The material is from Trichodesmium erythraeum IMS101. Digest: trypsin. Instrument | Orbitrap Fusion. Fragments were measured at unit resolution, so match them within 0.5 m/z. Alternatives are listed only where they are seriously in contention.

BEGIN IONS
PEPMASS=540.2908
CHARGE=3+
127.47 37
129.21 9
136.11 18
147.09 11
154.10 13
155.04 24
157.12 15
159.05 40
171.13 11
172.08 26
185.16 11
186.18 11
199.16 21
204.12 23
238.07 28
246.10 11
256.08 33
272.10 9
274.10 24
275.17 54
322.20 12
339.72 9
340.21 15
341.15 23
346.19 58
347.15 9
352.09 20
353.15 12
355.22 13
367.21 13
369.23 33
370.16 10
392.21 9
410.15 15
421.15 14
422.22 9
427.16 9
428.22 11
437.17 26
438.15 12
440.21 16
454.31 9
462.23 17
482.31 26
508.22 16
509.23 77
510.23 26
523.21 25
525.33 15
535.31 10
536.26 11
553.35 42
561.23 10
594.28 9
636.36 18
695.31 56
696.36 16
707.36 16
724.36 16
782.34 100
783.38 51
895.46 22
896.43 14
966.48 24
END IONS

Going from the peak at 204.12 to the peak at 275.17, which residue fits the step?
Gap 71.05: alanine (A), residue mass 71.04.

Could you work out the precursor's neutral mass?
1617.851 Da, the result of (m/z minus 1.00728) times 3.

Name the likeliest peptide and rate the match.
GNPSALLALSWYAAGK
Confidence: 0.99

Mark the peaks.
immonium Y: 136.11
y(1): 147.09
b(2)-NH3: 155.04
immonium W: 159.05
b(2): 172.08
y(2): 204.12
y(3): 275.17
y(4): 346.19
b(5)-NH3 or b(9)-H2O^2: 410.15
b(5): 427.16
y(5): 509.23
y(5) 13C: 510.23
b(6)-NH3: 523.21
b(7)-NH3: 636.36
y(6): 695.31
y(6) 13C: 696.36
b(8) or y(14)^2: 724.36
y(7): 782.34
y(7) 13C: 783.38
y(8): 895.46
y(8) 13C: 896.43
y(9): 966.48